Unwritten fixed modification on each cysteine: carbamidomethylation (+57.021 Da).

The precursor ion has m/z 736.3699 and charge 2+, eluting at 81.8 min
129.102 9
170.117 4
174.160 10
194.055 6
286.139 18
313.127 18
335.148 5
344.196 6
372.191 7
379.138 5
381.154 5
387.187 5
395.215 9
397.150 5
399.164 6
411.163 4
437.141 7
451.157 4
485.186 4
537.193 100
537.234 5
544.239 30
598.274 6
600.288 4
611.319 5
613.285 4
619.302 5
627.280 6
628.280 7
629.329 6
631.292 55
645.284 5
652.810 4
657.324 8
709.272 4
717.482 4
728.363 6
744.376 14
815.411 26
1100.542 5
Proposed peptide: [Gln->pyro-Glu]-QFIDGLALPEEEK
Reliability: 90%
Mass error: +0.7 ppm
Intensity explained: 45%
Bond coverage: 5 of 12
Measured neutral mass: 1470.725 Da
Stretches of unproven order: Q1-I3, D4-G5, P9-K13
Matched peaks: 129.102 y1-H2O; 286.139 int. IDG; 344.196 a3; 372.191 b3; 387.187 y3-H2O; 485.186 int. PEEE; 544.239 b5; 613.285 y5-H2O; 629.329 a6; 631.292 y5; 657.324 b6; 728.363 b7; 744.376 y6; 815.411 y7; 1100.542 y10

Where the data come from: Cleavage enzyme: trypsin. Instrument = Q Exactive HF.